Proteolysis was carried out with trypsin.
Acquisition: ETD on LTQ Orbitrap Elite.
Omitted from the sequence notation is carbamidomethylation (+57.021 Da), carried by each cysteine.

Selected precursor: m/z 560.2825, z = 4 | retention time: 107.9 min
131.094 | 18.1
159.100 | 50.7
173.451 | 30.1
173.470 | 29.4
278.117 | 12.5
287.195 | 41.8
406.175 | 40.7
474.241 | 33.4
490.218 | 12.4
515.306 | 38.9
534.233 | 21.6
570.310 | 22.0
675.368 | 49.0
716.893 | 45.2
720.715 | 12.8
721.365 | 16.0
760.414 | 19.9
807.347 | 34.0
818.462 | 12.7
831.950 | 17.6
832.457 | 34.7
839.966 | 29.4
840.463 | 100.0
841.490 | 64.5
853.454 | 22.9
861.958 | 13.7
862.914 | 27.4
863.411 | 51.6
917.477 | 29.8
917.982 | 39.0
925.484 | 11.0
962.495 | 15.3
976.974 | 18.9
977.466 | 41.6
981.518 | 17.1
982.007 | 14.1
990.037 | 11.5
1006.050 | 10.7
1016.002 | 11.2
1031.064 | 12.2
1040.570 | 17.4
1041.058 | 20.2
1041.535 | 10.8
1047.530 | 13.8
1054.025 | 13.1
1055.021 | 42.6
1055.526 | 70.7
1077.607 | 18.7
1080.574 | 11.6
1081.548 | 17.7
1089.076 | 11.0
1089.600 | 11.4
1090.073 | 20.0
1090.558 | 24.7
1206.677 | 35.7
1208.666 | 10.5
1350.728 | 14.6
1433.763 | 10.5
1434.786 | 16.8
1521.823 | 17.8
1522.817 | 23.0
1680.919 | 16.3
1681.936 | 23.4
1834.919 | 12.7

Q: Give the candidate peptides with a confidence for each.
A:
1. EMQQWSVPPFPVSGHDIRK (99%)

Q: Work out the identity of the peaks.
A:
131.094 → z1
278.117 → c2
287.195 → z2
406.175 → c3
515.306 → z4
534.233 → c4
570.310 → z10^2+
716.893 → z13^2+
760.414 → z14^2+
807.347 → c6
853.454 → z15^2+
862.914 → c15^2+
863.411 → c15^2+ iso1
917.477 → z16^2+
917.982 → z16^2+ iso1
976.974 → c17^2+
981.518 → z17^2+
1055.021 → c18^2+
1055.526 → c18^2+ iso1

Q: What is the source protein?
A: CCA tRNA nucleotidyltransferase 1, mitochondrial (Trnt1, Q8K1J6), residues 377 to 395.